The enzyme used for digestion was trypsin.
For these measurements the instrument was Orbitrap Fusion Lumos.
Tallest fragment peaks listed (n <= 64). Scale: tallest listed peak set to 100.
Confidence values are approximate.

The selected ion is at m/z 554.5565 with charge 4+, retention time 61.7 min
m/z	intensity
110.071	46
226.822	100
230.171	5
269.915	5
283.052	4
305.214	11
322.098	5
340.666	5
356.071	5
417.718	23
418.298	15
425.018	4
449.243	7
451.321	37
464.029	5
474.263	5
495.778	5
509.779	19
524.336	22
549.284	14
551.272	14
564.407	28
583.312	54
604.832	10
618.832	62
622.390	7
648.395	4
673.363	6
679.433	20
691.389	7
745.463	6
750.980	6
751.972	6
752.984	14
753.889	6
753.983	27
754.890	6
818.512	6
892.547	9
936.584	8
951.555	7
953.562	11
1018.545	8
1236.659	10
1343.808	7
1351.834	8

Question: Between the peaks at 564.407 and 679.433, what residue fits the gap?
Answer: A difference of 115.026 is observed; it matches asparagine (N) with deamidation, residue mass 115.027.

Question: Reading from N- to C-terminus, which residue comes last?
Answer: The residue is lysine (K).

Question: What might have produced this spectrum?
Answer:
1. [TMTpro]-REEDLAFAHYN[Deamidated]LK[TMTpro] - high, 99%

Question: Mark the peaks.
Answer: 451.321: y1, 564.407: y2, 679.433: y3, 691.389: y9^2, 417.718: b4^2, 474.263: b5^2, 1018.545: b6, 509.779: b6^2, 583.312: b7^2, 1236.659: b8, 618.832: b8^2, 551.272: b11^3, 110.071: H immonium, 305.214: tag ion

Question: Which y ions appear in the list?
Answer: y1, y2, y3 and y9.

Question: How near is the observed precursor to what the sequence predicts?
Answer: A theoretical m/z of 554.5555 puts the error at +1.7 ppm.

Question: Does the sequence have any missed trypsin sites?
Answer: 1 found, after R1.

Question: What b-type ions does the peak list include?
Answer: b4, b5, b6, b7, b8 and b11.